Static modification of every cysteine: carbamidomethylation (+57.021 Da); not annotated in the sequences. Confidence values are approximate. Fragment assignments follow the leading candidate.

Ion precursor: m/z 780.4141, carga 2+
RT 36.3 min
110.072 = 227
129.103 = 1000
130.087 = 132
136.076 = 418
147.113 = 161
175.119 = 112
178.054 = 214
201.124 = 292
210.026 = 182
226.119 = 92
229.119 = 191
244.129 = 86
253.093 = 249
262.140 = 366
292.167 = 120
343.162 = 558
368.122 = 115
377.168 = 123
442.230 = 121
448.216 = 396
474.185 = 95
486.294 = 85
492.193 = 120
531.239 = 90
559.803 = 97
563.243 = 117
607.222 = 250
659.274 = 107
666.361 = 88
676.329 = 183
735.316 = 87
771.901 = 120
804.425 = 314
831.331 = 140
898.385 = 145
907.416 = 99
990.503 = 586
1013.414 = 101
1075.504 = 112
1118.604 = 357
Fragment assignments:
- y1, 175.119
- y4, 448.216
- y5, 563.243
- y6, 676.329
- y7, 804.425
- y8, 990.503
- y9, 1118.604
- y9++, 559.803
- y11++, 666.361
- b2, 229.119
- b3, 343.162
- b4, 442.230
- a2, 201.124
- precursor-NH3++, 771.901
Candidate peptides:
1) DINVKWKIDGSER 99%
Elemental formula: C68H110N20O22; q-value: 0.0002; Neutral mass: 1558.814 Da; Order not fixed by the main ion series: D1-I2, G10-E12

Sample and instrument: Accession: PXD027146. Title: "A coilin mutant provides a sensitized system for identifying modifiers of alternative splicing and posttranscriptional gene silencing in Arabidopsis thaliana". The sample was sourced from Arabidopsis thaliana. Recorded for this sample: strain: Col-0; material: seedlings; time: 2 weeks old. Digestion of the proteins employed trypsin. Instrument: Q Exactive; fragmentation: HCD.